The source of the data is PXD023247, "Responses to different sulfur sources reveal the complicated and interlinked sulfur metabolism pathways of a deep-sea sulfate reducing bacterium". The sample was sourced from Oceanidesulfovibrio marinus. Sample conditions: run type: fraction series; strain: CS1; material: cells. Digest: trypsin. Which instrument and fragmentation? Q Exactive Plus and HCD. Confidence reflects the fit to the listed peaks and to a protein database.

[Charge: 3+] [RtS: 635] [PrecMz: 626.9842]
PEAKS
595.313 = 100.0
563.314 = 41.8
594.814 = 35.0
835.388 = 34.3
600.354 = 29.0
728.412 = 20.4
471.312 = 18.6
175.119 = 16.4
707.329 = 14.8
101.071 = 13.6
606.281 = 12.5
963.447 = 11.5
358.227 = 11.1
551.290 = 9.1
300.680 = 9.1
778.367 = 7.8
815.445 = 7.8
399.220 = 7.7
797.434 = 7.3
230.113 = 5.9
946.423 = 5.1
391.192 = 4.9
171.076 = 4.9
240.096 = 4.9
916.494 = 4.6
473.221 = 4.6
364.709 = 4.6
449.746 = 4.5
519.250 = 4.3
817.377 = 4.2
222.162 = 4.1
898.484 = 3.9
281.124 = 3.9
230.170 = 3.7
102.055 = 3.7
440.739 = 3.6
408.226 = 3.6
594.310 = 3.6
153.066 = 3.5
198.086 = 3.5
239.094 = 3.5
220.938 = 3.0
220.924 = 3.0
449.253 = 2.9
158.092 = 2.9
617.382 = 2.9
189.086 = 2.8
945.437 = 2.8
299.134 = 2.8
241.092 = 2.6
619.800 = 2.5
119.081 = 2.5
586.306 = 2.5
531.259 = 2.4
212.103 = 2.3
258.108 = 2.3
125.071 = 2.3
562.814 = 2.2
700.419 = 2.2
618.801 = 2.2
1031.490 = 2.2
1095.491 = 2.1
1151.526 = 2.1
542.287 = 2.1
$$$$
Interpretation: [+229.1629]-QIEQSTQGATSQSER, 99%
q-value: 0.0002
Observed mass: 1877.931 Da
Matched peaks:
101.071: imm(Q)
102.055: imm(E)
158.092: y1-NH3
171.076: int. ST-H2O
175.119: y1
189.086: int. ST
212.103: int. TQ-H2O
230.113: int. TQ
230.170: cleaved tag
240.096: int. EQ-H2O
258.108: int. EQ
358.227: b1
391.192: y3
471.312: b2
473.221: y9-H2O 2+
519.250: y4
600.354: b3
606.281: y5
700.419: a4
707.329: y6
728.412: b4
778.367: y7
797.434: b5-H2O
815.445: b5
817.377: y8-H2O
835.388: y8
898.484: b6-H2O
916.494: b6
945.437: y9-H2O
946.423: y9-NH3
963.447: y9
1151.526: y11